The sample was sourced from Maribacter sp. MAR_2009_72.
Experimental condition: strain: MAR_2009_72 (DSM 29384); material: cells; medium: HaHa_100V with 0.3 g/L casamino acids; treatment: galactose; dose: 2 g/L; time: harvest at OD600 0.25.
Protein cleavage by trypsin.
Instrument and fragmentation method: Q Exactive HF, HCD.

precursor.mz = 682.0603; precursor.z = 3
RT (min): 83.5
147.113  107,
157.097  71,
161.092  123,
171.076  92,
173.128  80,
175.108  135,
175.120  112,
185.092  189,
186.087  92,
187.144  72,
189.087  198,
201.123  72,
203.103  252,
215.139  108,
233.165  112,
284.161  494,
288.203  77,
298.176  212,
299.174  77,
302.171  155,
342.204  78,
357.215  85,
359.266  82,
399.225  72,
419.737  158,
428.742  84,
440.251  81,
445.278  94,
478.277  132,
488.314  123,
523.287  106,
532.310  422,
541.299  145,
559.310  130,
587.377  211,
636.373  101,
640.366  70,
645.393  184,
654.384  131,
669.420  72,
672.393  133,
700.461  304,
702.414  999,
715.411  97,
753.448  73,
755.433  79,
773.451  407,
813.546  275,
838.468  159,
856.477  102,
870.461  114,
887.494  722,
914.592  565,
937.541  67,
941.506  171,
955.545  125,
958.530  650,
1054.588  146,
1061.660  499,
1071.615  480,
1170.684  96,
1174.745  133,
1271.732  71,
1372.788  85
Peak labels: internal TV-CO at 173.128, a2 at 175.108, b2-H2O at 185.092, internal AN at 186.087, internal TL-CO at 187.144, internal TV at 201.123, b2 at 203.103, internal TL at 215.139, internal TTV-H2O at 284.161, b3-H2O at 298.176, internal LAN at 299.174, internal TTV at 302.171, internal LTAA at 357.215, b4-H2O at 399.225, y3 at 445.278, y4 at 532.310, b6-H2O at 541.299, b6 at 559.310, y12^2+ at 636.373, y5 at 645.393, b7-H2O at 654.384, b7 at 672.393, y6 at 702.414, b8-H2O at 755.433, b8 at 773.451, b9-H2O at 856.477, y8-NH3 at 870.461, y8 at 887.494, y9-NH3 at 941.506, b10-H2O at 955.545, y9 at 958.530, y10-NH3 at 1054.588, y10 at 1071.615, y11 at 1170.684, b13 at 1271.732, y13 at 1372.788
Best hit: TTLTAAITTVLANAGLSE(+14.02)LR(+14.02) [0.90]
Modified residues: methylation on E18 and methylation on R20
Theoretical neutral mass: 2043.1576 Da
Mass error: +0.7 ppm
Intensity explained: 64%
Backbone bonds with an ion: 13 of 19
Neutral mass: 2043.159 Da
Stretches of unproven order: L3-A6, E18-R20